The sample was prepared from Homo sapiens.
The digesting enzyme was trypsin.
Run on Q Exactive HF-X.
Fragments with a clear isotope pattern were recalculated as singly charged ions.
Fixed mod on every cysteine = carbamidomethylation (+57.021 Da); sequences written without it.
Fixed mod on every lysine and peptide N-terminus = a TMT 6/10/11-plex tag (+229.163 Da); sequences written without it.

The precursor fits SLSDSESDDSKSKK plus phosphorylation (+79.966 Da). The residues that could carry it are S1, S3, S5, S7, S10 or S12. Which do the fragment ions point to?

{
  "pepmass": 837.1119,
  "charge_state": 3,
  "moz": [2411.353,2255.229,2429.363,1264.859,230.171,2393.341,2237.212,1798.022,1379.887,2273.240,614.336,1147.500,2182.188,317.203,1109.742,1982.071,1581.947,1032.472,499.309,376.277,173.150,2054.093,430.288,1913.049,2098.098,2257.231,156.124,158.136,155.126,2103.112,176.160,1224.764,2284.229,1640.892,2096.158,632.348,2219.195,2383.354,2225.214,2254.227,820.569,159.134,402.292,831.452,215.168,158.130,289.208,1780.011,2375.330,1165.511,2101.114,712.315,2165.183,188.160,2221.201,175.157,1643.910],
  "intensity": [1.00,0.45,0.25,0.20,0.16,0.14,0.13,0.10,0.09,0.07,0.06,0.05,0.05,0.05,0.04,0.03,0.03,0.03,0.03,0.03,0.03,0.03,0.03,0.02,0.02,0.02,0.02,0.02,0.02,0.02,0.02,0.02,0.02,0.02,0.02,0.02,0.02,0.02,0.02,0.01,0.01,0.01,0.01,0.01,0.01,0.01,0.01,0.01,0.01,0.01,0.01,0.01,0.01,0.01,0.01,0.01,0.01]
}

b1 at 317.203 and b2 at 430.288 can be matched with the modification on S3, but not with it on S1. On the basis of b4 at 712.315, y10 at 1798.022 and y11 at 1913.049, the site that fits is S3, not S5. There is a fit between y8 at 1581.947, y10 at 1798.022 and y11 at 1913.049 and S3, and none between y8 at 1581.947, y10 at 1798.022 and y11 at 1913.049 and S7. It sits on S3: SLS(ph)DSESDDSKSKK.

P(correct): 90%
Lower-ranked matches: SLSDS(ph)ESDDSKSKK - 5%
Fragment matches (best match): y1 376.277 | y3 820.569 | y5 1264.859 | y6 1379.887 | y8 1581.947 | y10 1798.022 | y11 1913.049 | b1 317.203 | b2 430.288 | b4 712.315 | y10-H2O 1780.011 | y12-H3PO4 1982.071 | b3-H3PO4 499.309 | b4-H3PO4 614.336 | b8-H3PO4 1032.472 | b9-H3PO4 1147.500 | a1 289.208 | a2 402.292 | whole tag 230.171